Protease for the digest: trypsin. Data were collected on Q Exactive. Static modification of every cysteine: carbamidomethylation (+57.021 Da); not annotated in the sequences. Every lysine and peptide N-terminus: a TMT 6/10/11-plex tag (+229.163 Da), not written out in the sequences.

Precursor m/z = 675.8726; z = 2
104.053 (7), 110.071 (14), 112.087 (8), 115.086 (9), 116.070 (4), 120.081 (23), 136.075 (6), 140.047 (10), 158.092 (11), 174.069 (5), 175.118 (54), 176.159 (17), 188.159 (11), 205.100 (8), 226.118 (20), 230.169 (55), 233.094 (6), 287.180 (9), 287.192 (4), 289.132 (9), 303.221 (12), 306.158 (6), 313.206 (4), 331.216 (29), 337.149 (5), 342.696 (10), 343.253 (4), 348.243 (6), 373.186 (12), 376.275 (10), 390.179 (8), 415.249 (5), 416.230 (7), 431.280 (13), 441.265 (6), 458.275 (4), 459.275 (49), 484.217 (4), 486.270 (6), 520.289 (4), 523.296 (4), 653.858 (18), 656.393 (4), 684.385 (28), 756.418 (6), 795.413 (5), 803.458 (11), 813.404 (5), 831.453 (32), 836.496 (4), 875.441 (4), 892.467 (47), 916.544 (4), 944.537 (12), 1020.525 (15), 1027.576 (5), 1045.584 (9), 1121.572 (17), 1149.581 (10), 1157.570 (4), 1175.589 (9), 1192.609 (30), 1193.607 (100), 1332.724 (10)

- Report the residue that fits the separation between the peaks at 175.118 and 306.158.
  Measured gap 131.040 versus residue mass 131.040: a match to methionine (M).

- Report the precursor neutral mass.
  1349.731 Da, from (m/z − 1.00728) × 2.

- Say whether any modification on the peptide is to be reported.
  No modifications to list.

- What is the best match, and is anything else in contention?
  - TQPQFITMR - 99%

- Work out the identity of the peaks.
  y1: 175.118
y2: 306.158
y4: 520.289
y6: 795.413
y7: 892.467
y8: 1020.525
b1: 331.216
b2: 459.275
b4: 684.385
b5: 831.453
b6: 944.537
b7: 1045.584
y1-NH3: 158.092
y2-NH3: 289.132
y3-NH3: 390.179
y7-NH3: 875.441
b2-H2O: 441.265
b7-H2O: 1027.576
a1: 303.221
a2: 431.280
a4: 656.393
a5: 803.458
a6: 916.544
internal TM-CO: 205.100
internal QP: 226.118
internal TM: 233.094
internal PQF: 373.186
internal PQFI: 486.270
immonium M: 104.053
immonium R-NH3: 112.087
immonium F: 120.081
tag ion: 230.169

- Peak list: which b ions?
  b1, b2, b4, b5, b6 and b7.

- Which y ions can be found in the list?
  y1, y2, y4, y6, y7 and y8.

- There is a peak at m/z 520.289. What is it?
  The ion at m/z 520.289 is y4, corresponding to the last 4 residues (ITMR), charge 1+.